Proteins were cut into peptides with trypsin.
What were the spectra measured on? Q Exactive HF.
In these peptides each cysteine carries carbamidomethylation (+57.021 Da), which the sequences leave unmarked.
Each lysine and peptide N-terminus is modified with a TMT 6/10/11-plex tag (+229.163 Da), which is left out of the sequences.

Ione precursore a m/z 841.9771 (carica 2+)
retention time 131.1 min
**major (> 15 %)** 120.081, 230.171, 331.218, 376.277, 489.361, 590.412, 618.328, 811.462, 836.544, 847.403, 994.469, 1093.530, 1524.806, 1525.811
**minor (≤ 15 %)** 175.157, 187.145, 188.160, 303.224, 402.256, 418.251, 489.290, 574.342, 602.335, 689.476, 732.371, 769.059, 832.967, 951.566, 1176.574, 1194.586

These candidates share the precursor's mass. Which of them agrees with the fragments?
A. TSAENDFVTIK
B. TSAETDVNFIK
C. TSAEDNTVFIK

Select A (TSAENDFVTIK). Matches among the b and y ions: 15 for A, 7 for B and 9 for C.

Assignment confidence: secure, 99%
Peak assignments:
120.081: immonium F
230.171: cleaved tag
303.224: a1
331.218: b1
376.277: y1
418.251: b2
489.290: b3
489.361: y2
590.412: y3
618.328: b4
689.476: y4
732.371: b5
832.967: precursor-H2O^2
836.544: y5
847.403: b6
951.566: y6
994.469: b7
1093.530: b8
1176.574: b9-H2O
1194.586: b9